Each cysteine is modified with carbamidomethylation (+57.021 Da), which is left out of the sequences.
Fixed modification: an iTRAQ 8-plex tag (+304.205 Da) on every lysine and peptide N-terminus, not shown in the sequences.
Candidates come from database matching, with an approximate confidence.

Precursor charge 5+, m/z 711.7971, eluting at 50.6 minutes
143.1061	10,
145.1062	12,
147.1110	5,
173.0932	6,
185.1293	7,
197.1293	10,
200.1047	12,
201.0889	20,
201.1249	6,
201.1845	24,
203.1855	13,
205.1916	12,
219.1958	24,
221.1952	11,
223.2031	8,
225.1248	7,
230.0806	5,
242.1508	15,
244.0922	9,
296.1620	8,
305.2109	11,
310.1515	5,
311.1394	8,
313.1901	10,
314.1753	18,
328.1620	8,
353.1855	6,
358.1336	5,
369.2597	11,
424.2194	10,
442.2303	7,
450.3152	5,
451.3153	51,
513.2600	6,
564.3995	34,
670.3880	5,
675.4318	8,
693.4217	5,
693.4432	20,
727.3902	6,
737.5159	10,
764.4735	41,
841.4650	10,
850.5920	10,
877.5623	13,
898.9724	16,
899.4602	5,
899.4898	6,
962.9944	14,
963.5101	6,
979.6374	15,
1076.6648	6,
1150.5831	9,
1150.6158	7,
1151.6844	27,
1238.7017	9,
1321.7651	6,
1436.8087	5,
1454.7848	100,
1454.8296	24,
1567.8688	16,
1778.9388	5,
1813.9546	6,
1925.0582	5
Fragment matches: 185.1293 int(IA); 242.1508 int(QI); 244.0922 int(DQ); 305.2109 tag ion; 328.1620 int(QAQ); 358.1336 int(NDQ); 369.2597 b1^2; 442.2303 int(QIAE); 451.3153 y1; 564.3995 y2; 670.3880 b7^2; 675.4318 y3-18; 693.4432 y3; 737.5159 b1; 764.4735 y4; 841.4650 b10^2; 850.5920 b2; 877.5623 y5; 898.9724 b11^2; 962.9944 b12^2; 979.6374 b3; 1076.6648 y7; 1150.6158 y18-17^2; 1151.6844 b5; 1238.7017 b6; 1321.7651 b7-18; 1454.7848 b8; 1567.8688 b9; 1778.9388 b11-18
Top candidate: KLEGDSTDLNDQIAELQAQIAELK
How sure: 99%
Modifications: only the fixed ones
Mass error: -3.3 ppm
Share of listed intensity explained: 59%
Order not fixed by the main ion series: G4-D5, I13-Q17, A18-Q19

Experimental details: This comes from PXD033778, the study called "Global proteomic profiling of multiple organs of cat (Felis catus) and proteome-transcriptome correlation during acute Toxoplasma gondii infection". The sample was prepared from Felis catus. Experimental condition: time: 7 days post-infection. Digest: trypsin. The spectra were recorded on TripleTOF 5600.